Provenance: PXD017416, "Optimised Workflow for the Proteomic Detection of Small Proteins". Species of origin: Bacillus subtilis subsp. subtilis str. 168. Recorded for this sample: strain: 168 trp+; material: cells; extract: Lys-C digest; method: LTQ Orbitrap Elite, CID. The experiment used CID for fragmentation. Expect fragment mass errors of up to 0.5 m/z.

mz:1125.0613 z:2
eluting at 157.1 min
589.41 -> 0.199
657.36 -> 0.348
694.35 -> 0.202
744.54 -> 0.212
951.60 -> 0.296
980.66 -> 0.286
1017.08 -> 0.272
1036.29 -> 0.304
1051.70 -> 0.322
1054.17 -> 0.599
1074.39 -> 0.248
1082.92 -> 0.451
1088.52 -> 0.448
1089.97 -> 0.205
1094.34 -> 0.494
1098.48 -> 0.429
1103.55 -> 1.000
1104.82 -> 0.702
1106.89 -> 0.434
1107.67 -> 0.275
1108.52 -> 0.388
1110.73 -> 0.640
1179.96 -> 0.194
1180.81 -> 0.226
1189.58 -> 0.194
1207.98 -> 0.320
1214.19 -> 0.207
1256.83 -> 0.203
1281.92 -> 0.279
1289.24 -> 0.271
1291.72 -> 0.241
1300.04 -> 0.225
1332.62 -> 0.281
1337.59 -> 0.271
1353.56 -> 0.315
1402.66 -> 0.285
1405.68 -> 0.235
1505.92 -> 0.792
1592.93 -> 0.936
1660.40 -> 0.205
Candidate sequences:
- [Carbamyl]-VATDNLSPEEVADYIVETLK (outside chance, 35%)
Marked peaks: y5+ 589.41, b6+ 657.36, b7+ 744.54, y8+ 980.66, y9+ 1051.70, y19++ 1054.17, y13+ 1505.92, y14+ 1592.93